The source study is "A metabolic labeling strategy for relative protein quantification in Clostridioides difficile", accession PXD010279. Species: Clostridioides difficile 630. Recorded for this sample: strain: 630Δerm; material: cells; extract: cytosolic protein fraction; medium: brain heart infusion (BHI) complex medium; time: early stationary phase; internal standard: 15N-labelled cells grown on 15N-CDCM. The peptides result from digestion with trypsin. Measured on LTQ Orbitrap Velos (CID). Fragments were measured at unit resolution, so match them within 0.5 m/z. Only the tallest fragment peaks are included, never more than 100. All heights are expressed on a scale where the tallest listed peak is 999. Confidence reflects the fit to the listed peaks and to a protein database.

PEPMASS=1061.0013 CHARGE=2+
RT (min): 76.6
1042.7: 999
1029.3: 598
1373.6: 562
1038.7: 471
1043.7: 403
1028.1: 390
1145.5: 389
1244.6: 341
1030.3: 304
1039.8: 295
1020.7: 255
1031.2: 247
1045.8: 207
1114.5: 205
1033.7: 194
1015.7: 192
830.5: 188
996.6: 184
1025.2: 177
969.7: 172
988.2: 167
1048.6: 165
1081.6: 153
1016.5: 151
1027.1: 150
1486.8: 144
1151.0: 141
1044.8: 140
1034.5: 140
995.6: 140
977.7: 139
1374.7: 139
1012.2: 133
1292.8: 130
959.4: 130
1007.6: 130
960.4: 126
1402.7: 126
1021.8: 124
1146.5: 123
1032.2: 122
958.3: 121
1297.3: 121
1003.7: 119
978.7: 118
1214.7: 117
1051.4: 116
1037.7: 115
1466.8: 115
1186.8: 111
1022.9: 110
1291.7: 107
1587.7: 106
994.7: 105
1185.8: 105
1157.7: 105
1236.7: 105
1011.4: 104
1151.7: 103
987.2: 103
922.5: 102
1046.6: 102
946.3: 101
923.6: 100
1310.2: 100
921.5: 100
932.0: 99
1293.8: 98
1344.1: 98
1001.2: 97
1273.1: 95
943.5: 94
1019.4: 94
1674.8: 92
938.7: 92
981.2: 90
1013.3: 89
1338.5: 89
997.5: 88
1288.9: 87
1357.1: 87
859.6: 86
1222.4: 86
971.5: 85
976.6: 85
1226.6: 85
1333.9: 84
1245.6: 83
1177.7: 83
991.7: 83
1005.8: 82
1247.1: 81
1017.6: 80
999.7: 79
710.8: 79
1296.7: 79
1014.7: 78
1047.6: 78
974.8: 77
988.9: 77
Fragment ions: 830.5 y_6; 943.5 y_7; 1145.5 y_9; 1244.6 y_10; 1373.6 y_11; 1486.8 y_12; 1587.7 y_13; 1674.8 y_14; 976.6 b_9; 1291.7 b_12; 1226.6 y_10-H2O; 1146.5 y_9 13C; 1245.6 y_10 13C; 1374.7 y_11 13C
Shortlist:
1. FLGESTIEVDSIEDYFEK: almost certain
Modifications: none | Chemical formula: C96H141N19O35 | Monoisotopic mass: 2119.9837 Da | Bond coverage: 8 of 17 | Protein match: Glycine--tRNA ligase beta subunit (glyS, Q182B8) | Position in protein: 190-207 | Measured neutral mass: 2119.988 Da